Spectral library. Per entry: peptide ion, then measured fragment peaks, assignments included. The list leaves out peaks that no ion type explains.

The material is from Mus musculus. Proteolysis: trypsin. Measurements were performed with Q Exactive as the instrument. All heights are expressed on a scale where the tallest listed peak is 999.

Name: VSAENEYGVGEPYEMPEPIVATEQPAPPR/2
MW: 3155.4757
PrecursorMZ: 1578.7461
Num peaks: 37
136.075 33 immonium Y
175.118 50 y1
244.092 88 internal-EN
261.122 37 internal-PY
352.196 45 y3-NH3
369.223 313 y3
390.165 97 internal-EPY
407.153 70 internal-NEY
464.173 41 internal-NEYG
484.202 40 b5-NH3
521.204 63 internal-PYEM
537.313 397 y5
612.263 38 b6-H2O
613.242 96 b6-NH3
630.269 79 b6
665.370 177 y6
776.306 62 b7-NH3
793.328 59 b7
794.418 79 y7
822.358 40 a8
832.347 77 b8-H2O
833.330 129 b8-NH3
850.353 166 b8
895.465 208 y8
931.409 42 b9-H2O
932.399 95 b9-NH3
949.420 132 b9
966.497 339 y9
1006.449 35 b10
1065.566 195 y10
1118.461 48 b11-NH3
1135.492 65 b11
1275.701 496 y12
1501.796 999 y14
1632.835 296 y15
1761.876 98 y16
2208.053 83 y20
Probability correct: 99%

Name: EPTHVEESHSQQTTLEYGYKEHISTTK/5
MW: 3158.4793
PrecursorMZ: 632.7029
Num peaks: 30
101.071 52 immonium Q
102.055 118 a1
110.071 132 immonium H
129.102 276 y1-H2O
130.086 80 y1-NH3
136.075 361 immonium Y
147.112 115 y1
215.138 66 internal-TL
243.133 53 internal-LE
248.160 86 y2
436.239 199 y4
447.196 69 b4-H2O
546.264 112 b5-H2O
549.323 113 y5
558.243 58 b10-H2O 2+
675.307 66 b6-H2O
686.385 52 y6
804.345 75 b7-H2O
815.422 197 y7
943.514 163 y8
1028.436 57 b9-H2O
1106.580 93 y9
1243.524 378 b11-H2O
1308.649 53 y11-H2O
1326.665 999 y11
1389.597 80 b12
1437.701 403 y12-H2O
1472.637 176 b13-H2O
1568.793 320 y13
1573.681 183 b14-H2O
Probability correct: 99%